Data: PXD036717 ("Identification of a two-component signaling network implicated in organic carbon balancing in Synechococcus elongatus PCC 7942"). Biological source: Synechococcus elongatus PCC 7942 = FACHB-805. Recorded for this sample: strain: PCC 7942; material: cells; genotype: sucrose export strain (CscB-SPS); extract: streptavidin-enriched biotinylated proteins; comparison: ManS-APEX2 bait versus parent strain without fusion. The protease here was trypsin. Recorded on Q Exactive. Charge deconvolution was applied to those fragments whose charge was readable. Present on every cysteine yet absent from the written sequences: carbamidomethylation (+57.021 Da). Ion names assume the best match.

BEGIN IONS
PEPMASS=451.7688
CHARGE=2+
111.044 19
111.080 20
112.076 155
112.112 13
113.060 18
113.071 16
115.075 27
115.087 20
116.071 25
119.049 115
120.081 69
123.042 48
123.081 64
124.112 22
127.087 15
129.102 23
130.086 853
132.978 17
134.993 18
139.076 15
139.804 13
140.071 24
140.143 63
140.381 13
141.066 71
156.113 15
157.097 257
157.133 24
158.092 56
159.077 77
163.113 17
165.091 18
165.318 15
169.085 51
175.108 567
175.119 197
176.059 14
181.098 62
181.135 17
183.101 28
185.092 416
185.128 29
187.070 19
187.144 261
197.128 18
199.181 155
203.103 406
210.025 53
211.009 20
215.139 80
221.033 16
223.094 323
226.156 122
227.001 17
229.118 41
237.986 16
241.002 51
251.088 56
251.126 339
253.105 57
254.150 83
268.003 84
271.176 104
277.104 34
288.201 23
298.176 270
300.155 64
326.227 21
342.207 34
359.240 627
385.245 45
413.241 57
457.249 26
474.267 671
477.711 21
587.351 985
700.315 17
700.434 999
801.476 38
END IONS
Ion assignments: 175.119 y1, 288.201 y2, 359.240 y3, 474.267 y4, 587.351 y5, 700.434 y6, 801.476 y7, 203.103 b2, 158.092 y1-NH3, 271.176 y2-NH3, 185.092 b2-H2O, 298.176 b3-H2O, 175.108 a2, 157.133 int AI-CO, 159.077 int DA-CO, 185.128 int AI, 187.070 int DA, 187.144 int TL-CO, 197.128 int TL-H2O, 215.139 int TL, 229.118 int LD, 300.155 int LDA, 413.241 int LLDA
Candidate: TTLLDAIR
ID confidence: 0.99
Close rivals: nothing close
Modifications: none
Precursor error: -0.3 ppm
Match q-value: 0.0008
Observed mass: 901.523 Da